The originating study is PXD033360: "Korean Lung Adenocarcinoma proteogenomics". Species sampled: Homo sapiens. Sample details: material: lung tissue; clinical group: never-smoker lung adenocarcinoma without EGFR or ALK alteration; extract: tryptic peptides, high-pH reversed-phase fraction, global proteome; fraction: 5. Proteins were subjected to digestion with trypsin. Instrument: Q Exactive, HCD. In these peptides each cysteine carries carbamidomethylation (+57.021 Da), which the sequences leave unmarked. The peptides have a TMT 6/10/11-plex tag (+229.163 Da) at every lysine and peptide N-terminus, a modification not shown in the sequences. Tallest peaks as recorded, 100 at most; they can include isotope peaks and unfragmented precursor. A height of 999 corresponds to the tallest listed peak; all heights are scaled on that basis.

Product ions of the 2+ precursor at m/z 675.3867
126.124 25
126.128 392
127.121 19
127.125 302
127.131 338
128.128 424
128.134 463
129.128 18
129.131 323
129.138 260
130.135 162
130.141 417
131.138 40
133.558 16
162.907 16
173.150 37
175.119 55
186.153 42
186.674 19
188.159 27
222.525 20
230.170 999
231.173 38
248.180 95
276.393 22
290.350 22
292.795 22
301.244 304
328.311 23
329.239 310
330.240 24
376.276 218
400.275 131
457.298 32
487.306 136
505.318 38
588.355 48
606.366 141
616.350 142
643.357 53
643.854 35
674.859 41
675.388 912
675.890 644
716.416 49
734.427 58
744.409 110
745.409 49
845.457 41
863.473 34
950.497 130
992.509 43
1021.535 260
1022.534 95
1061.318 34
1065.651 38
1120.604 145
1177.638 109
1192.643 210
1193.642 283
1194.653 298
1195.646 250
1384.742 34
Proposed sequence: VASEQTEK (very high, 99%)
PTMs: only the fixed ones; Elemental formula: C52[13C]8H102N12[15N]2O20; Error: -1.1 ppm; Explained intensity: 80%; Bond coverage: 7 of 7; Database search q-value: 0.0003; Protein match: Pleckstrin homology domain-containing family O member 2 (PLEKHO2, Q8TD55); Location: 418-425; Taxon: Homo sapiens; Observed mass: 1348.759 Da; Stretches of unproven order: none
Peak annotations:
* 376.276 = y1
* 505.318 = y2
* 606.366 = y3
* 734.427 = y4
* 863.473 = y5
* 950.497 = y6
* 1021.535 = y7
* 329.239 = b1
* 400.275 = b2
* 487.306 = b3
* 616.350 = b4
* 744.409 = b5
* 845.457 = b6
* 588.355 = y3-H2O
* 716.416 = y4-H2O
* 301.244 = a1
* 675.388 = prec++
* 230.170 = whole tag
* 126.124 = tag reporter
* 126.128 = tag reporter
* 127.121 = tag reporter
* 127.125 = tag reporter
* 127.131 = tag reporter
* 128.128 = tag reporter
* 128.134 = tag reporter
* 129.128 = tag reporter
* 129.131 = tag reporter
* 129.138 = tag reporter
* 130.135 = tag reporter
* 130.141 = tag reporter
* 131.138 = tag reporter
* 231.173 = whole tag 13C
* 330.240 = b1 13C
* 675.890 = prec++ 13C
* 745.409 = b5 13C
* 1022.534 = y7 13C